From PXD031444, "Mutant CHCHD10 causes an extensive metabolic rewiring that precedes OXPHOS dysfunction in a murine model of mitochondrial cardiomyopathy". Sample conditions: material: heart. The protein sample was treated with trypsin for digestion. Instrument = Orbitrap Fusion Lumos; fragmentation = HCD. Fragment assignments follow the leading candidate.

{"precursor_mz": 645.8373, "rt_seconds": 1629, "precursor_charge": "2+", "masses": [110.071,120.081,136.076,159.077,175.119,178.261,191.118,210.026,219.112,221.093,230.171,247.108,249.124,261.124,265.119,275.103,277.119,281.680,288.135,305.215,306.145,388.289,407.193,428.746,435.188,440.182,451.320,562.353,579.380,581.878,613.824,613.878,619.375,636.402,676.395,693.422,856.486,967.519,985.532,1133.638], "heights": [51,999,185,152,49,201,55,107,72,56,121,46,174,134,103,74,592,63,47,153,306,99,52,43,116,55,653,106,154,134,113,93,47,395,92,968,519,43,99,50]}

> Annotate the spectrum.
{"451.320": "y1", "579.380": "y2", "636.402": "y3", "693.422": "y4", "856.486": "y5", "428.746": "y5^2", "985.532": "y6", "159.077": "b2", "306.145": "b3", "435.188": "b4", "562.353": "y2-17", "619.375": "y3-17", "676.395": "y4-17", "967.519": "y6-18", "288.135": "b3-18", "407.193": "a4", "191.118": "AF-28 internal", "219.112": "AF internal", "221.093": "YG internal", "249.124": "FE-28 internal", "277.119": "FE internal", "440.182": "FEY internal", "120.081": "imm. F", "136.076": "imm. Y", "305.215": "tag ion"}

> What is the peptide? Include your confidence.
SAFEYGGQK(tmtpro) (99%)

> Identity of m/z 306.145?
Peak m/z 306.145 -> b3: the first 3 residues (SAF), charge 1+.